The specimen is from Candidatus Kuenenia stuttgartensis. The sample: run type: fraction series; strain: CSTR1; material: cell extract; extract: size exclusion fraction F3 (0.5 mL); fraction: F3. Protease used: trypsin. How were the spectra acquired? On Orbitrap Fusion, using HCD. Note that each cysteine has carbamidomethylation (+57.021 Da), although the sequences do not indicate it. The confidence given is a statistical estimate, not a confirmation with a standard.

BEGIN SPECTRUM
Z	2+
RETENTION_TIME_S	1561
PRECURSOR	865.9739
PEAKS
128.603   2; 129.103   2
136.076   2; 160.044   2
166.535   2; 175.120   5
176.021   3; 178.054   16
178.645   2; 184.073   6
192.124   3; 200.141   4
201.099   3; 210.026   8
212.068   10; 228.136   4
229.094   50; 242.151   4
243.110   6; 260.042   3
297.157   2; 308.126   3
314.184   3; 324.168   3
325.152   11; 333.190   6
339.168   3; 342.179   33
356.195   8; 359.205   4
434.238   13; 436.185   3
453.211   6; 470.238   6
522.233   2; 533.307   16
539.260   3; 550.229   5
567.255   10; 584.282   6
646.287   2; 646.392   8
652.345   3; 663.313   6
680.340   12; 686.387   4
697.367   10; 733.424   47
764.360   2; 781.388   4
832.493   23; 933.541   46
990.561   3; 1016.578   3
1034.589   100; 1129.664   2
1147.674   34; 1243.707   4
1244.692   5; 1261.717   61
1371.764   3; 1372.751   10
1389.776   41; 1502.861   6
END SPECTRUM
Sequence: NNLQNLTTVSIVTSAR
Est. probability: 0.99
Modifications: none; Formula: C72H127N23O26; Calculated monoisotopic mass: 1729.9323 Da; Mass error: +0.6 ppm; Explained intensity: 87%; Cleavages seen: 13 of 15; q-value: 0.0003; Species: Kuenenia stuttgartiensis; Precursor neutral mass: 1729.933 Da
Fragment ions: {"y10": 1034.589, "y12": 1261.717, "b2": 229.094, "y7": 733.424, "y9": 933.541, "y13": 1389.776, "y11": 1147.674, "b3": 342.179, "y8": 832.493, "y5": 533.307, "y4": 434.238, "b6-NH3": 680.340, "b3-NH3": 325.152, "b5-NH3": 567.255, "y13-NH3": 1372.751, "b6": 697.367, "b2-NH3": 212.068, "internal-NLQ": 356.195, "y6": 646.392, "b4": 470.238, "b4-NH3": 453.211, "b5": 584.282, "y14": 1502.861, "internal-QN": 243.110, "y3": 333.190, "y1": 175.120, "y12-NH3": 1244.692, "internal-NL": 228.136, "internal-LQ": 242.151, "b7-NH3": 781.388, "internal-NL-CO": 200.141, "y13-H2O²⁺": 686.387, "y12-H2O": 1243.707, "a3": 314.184, "y13-H2O": 1371.764, "a2": 201.099, "y10-H2O": 1016.578, "b3-H2O": 324.168, "y11-H2O": 1129.664}